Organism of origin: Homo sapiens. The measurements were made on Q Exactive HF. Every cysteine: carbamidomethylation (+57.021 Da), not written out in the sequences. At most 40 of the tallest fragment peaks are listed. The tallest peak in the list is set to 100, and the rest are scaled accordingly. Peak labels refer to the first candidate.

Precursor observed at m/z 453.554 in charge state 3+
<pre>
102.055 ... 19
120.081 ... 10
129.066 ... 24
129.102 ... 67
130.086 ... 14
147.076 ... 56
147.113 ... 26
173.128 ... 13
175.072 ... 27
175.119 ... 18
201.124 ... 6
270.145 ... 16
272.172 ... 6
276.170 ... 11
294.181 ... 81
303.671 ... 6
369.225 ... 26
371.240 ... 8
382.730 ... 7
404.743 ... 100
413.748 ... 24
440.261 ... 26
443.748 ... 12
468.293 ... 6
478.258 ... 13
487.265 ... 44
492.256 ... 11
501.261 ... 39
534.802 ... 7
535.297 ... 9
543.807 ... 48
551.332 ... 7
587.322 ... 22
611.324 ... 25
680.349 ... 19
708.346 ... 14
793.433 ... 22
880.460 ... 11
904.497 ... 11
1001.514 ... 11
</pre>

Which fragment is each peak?
120.081 (imm. F) | 129.102 (y1-H2O) | 130.086 (y1-NH3) | 147.076 (a2) | 147.113 (y1) | 175.072 (b2) | 270.145 (b3-H2O) | 276.170 (y2-H2O) | 294.181 (y2) | 443.748 (y8-H2O 2+) | 487.265 (y9-H3PO4 2+) | 543.807 (y10-H3PO4 2+) | 587.322 (y11-H3PO4 2+) | 611.324 (int. PGRGKD) | 904.497 (y8)

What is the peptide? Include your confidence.
SSLS(+79.97)PGRGKDFK (confident, 99%)